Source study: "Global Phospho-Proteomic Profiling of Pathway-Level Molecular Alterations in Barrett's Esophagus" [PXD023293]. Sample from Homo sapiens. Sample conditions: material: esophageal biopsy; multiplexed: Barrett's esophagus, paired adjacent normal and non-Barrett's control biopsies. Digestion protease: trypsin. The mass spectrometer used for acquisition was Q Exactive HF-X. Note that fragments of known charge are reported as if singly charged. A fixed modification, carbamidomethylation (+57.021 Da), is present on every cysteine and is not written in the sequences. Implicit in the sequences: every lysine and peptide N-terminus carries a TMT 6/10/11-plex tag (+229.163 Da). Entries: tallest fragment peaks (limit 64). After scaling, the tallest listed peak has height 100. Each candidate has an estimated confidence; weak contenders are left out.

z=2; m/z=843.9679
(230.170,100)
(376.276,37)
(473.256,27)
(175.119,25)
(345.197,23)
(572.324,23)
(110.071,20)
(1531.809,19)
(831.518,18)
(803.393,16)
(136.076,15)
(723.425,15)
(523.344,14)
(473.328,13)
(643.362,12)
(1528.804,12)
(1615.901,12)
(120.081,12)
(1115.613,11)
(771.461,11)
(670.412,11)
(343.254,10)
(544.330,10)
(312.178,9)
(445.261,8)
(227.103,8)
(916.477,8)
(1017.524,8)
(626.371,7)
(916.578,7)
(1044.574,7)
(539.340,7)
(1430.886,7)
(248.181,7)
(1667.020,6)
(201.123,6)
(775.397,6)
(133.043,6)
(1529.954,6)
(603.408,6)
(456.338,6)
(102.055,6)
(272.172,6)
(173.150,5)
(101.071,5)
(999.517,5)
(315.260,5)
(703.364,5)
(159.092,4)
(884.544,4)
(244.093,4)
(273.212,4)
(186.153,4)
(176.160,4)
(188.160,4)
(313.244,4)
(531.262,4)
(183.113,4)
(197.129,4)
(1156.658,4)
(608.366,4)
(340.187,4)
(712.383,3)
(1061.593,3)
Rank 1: DQVACLTFFK
Est. probability: 99%
Other candidates: none
Error: -0.2 ppm; Intensity explained: 53%; Bonds covered: 9 of 9; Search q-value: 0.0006; Source protein: CUB domain-containing protein 1 (CDCP1, Q9H5V8); Taxon: Homo sapiens; Observed mass: 1685.921 Da; Stretches of unproven order: none
Annotated peaks:
376.276,y1
523.344,y2
670.412,y3
771.461,y4
884.544,y5
1044.574,y6
1115.613,y7
345.197,b1
473.256,b2
572.324,b3
643.362,b4
803.393,b5
916.477,b6
1017.524,b7
999.517,b7-18
445.261,a2
544.330,a3
775.397,a5
101.071,Q immonium
120.081,F immonium
133.043,C(cam) immonium
230.170,whole tag